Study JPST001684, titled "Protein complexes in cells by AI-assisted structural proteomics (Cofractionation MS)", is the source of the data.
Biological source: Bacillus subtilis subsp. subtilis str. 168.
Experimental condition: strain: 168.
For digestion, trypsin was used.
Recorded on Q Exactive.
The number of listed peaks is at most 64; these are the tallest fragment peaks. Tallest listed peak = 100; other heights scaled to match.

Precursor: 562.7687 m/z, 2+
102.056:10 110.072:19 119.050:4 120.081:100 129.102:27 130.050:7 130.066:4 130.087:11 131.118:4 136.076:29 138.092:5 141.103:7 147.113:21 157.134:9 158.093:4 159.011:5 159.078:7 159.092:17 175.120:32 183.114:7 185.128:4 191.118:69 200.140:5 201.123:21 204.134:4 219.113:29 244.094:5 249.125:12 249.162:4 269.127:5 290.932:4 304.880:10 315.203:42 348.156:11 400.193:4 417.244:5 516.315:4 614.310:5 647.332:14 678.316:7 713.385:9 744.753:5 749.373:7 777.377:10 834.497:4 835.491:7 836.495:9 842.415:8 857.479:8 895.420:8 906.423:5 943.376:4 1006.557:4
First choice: AFEVM[Oxidation]TDPAK
ID confidence: 0.99
PTMs: oxidation on M5; Elemental formula: C49H77N11O17S; Calculated mass: 1123.5220 Da; Explained intensity: 56%; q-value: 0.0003; Neutral mass: 1123.523 Da
Marked peaks:
102.056 10 imm E
110.072 19 unknown
119.050 4 unknown
120.081 100 imm F
129.102 27 y1-18
130.050 7 unknown
130.066 4 unknown
130.087 11 y1-17
131.118 4 unknown
136.076 29 unknown
138.092 5 unknown
141.103 7 unknown
147.113 21 y1
157.134 9 unknown
158.093 4 unknown
159.011 5 unknown
159.078 7 unknown
159.092 17 unknown
175.120 32 unknown
183.114 7 unknown
185.128 4 unknown
191.118 69 a2
200.140 5 y2-18
201.123 21 y2-17
204.134 4 unknown
219.113 29 b2
244.094 5 unknown
249.125 12 unknown
249.162 4 unknown
269.127 5 unknown
290.932 4 unknown
304.880 10 unknown
315.203 42 y3
348.156 11 b3
400.193 4 unknown
417.244 5 unknown
516.315 4 unknown
614.310 5 y6-64
647.332 14 unknown
678.316 7 y6
713.385 9 y7-64
744.753 5 unknown
749.373 7 unknown
777.377 10 y7
834.497 4 unknown
835.491 7 unknown
836.495 9 unknown
842.415 8 unknown
857.479 8 unknown
895.420 8 unknown
906.423 5 y8
943.376 4 unknown
1006.557 4 unknown